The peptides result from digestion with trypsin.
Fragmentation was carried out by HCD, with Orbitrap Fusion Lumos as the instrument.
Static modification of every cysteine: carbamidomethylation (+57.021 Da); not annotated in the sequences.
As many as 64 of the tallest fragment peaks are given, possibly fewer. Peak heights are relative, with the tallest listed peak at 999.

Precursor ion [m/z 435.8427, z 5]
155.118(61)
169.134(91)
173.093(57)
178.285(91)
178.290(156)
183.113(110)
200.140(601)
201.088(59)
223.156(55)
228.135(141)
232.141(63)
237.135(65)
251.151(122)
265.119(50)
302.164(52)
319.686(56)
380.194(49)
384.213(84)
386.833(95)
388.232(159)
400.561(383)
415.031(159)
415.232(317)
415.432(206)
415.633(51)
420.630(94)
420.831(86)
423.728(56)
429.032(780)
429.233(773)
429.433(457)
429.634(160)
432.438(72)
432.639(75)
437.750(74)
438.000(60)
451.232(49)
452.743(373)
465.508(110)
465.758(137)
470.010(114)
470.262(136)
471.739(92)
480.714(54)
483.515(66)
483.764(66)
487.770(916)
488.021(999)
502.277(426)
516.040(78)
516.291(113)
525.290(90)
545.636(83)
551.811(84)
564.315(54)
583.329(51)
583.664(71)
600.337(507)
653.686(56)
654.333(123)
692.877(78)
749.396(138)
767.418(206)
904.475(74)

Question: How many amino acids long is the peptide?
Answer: It contains 20 residues.

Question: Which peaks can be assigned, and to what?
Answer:
y2: 232.14
y4: 388.23
y5: 525.29
y6: 654.33
y7: 767.42
y7++: 384.21
y8: 904.48
y8++: 452.74
y8+++: 302.16
y9++: 502.28
y10++: 551.81
y11++: 600.34
y11+++: 400.56
y13++: 692.88
y15+++: 545.64
y16+++: 583.33
b2: 228.14
b13+++: 470.26
a2: 200.14
parent-NH3^5: 432.44
internal-ELH: 380.19
internal-AELH: 451.23
parent-NH3^5 iso1: 432.64
y16+++ iso1: 583.66

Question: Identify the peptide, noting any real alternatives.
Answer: NLAELHIGQPVVHLEHGVGR
Certainty: 0.99

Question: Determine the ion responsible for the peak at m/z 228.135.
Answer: m/z 228.135 is assigned as b2, that is, the first 2 residues (NL), charge 1+.

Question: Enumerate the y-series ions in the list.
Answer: y2, y4, y5, y6, y7, y8, y9, y10, y11, y13, y15 and y16.

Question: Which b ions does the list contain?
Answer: b2 and b13.

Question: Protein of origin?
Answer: Transcription-repair-coupling factor (mfd, P30958), residues 473 to 492.